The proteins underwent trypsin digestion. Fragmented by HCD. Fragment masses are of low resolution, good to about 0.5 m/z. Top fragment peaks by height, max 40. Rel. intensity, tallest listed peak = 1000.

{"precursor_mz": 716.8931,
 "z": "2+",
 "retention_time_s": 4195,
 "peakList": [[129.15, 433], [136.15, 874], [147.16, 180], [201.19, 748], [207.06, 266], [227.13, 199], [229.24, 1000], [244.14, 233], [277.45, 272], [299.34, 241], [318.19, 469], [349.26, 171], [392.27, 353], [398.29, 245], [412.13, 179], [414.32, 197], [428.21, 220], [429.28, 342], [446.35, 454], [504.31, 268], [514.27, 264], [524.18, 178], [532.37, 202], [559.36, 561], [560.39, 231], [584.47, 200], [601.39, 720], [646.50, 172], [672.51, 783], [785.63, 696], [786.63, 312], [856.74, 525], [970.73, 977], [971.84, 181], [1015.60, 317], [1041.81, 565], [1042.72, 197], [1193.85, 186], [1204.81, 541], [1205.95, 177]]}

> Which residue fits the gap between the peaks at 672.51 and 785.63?
The residue mass of leucine or isoleucine (L/I) is 113.08, which matches the gap of 113.12.

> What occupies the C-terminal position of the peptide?
Lysine (K).

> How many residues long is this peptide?
The peptide is 13 residues long.

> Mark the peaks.
- y_1, 147.16
- y_3, 318.19
- y_4, 446.35
- y_6, 672.51
- y_7, 785.63
- y_8, 856.74
- y_9, 970.73
- y_10, 1041.81
- y_11, 1204.81
- b_2, 229.24
- b_3, 392.27
- y_1-H2O, 129.15
- a_2, 201.19
- y_5 or b_5-H2O, 559.36
- Y immonium, 136.15
- y_7 13C, 786.63
- y_9 13C, 971.84
- y_10 13C, 1042.72
- y_11 13C, 1205.95

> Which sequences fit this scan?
{"VEYANALLLQGNK": 0.99}

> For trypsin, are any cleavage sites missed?
No missed cleavages.

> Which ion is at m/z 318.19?
The identity of the m/z 318.19 peak is y_3: the last 3 residues (GNK), charge 1+.

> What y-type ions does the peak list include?
y1, y3, y4, y6, y7, y8, y9, y10 and y11.